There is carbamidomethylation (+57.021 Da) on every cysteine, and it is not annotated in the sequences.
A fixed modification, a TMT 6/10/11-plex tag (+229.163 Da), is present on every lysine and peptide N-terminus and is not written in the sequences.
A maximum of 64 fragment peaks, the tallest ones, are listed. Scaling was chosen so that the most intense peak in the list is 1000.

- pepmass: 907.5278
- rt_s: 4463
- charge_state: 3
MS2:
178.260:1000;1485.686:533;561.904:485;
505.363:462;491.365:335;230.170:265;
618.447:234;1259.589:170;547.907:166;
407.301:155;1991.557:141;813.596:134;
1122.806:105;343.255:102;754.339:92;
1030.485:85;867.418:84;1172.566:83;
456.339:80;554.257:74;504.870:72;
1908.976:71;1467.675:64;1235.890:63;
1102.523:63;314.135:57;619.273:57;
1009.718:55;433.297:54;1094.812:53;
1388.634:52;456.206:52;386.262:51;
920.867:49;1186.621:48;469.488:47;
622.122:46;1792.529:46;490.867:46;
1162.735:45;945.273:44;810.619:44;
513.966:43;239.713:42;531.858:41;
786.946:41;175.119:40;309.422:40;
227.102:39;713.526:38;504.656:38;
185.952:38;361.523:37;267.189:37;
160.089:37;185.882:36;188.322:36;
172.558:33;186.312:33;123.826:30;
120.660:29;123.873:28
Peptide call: IIKPVLIPESAAYIAEEYSR
Estimated probability: 0.99
Modifications: only the fixed ones; Chemical formula: C121[13C]8H208N26[15N]2O35; Bond coverage: 14 of 19; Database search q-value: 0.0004
Assignments: y13 (1485.69), b6(2+) (561.90), b5(2+) (505.36), whole tag (230.17), b7(2+) (618.45), y11 (1259.59), b3(2+) (407.30), b3 (813.60), b6 (1122.81), b1 (343.26), y6 (754.34), y8 (1030.49), y7 (867.42), y10 (1172.57), b2 (456.34), y4 (554.26), y13-H2O (1467.68), b7 (1235.89), int(PES) (314.14), int(PESAAY) (619.27), b5 (1009.72), a6 (1094.81), y12 (1388.63), int(PESAA) (456.21), y1 (175.12), int(PE) (227.10)

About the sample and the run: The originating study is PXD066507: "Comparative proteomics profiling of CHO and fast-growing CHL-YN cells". The specimen is from Cricetulus griseus. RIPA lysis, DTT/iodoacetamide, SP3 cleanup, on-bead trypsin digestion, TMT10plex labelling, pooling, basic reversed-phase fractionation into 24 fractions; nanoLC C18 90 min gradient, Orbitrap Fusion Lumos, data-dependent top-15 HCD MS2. Digestion of the proteins employed trypsin. MS/MS on Orbitrap Fusion Lumos, fragmentation by HCD.